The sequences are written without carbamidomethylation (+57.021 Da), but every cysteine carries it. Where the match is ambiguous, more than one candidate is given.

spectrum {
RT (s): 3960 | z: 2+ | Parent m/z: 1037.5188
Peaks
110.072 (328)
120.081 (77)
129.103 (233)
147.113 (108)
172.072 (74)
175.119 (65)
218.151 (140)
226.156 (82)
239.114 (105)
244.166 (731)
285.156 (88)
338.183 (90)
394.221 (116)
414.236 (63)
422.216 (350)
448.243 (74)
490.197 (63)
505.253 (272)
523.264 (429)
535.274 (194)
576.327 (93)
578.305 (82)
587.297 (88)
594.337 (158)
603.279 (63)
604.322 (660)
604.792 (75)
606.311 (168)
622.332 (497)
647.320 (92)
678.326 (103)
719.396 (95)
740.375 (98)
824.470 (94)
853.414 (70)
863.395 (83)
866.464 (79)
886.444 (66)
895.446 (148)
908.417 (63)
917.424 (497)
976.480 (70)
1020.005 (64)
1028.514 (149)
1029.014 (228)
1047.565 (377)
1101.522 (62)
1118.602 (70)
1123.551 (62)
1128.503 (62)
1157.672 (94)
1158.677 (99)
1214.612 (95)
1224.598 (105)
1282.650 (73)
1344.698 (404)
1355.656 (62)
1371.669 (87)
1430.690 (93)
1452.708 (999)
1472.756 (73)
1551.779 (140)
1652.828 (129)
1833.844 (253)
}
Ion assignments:
147.11: y1
218.15: y2
448.24: y4
535.27: y5
606.31: y6
866.46: y8
1452.71: y13
1551.78: y14
1652.83: y15
895.45: y16++
172.07: b2
285.16: b3
422.22: b4
523.26: b5
622.33: b6
604.79: b11++
1355.66: b12
678.33: b12++
129.10: y1-H2O
886.44: y16-H2O++
505.25: b5-H2O
604.32: b6-H2O
394.22: a4
594.34: a6
1028.51: precursor-H2O++
1029.01: precursor-NH3++
239.11: int. HT
338.18: int. HTV
490.20: int. TEMQ
110.07: Imm-H
120.08: Imm-F
Best candidate: NGLHTVPTEMQFLASTEAK (confident, 99%)
Modifications: none
Elemental formula: C90H144N24O30S
Monoisotopic mass: 2073.0201 Da
Bond coverage: 12 of 18
Protein: Na(+)/dicarboxylate cotransporter 3 (SLC13A3, Q8WWT9)
Species: Homo sapiens
Precursor neutral mass: 2073.023 Da

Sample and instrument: Taxon: Homo sapiens. Sample details: material: kidney tissue; method: LC-MS/MS, Q Exactive HF. Peptides were produced with trypsin as the protease. Fragmented using HCD.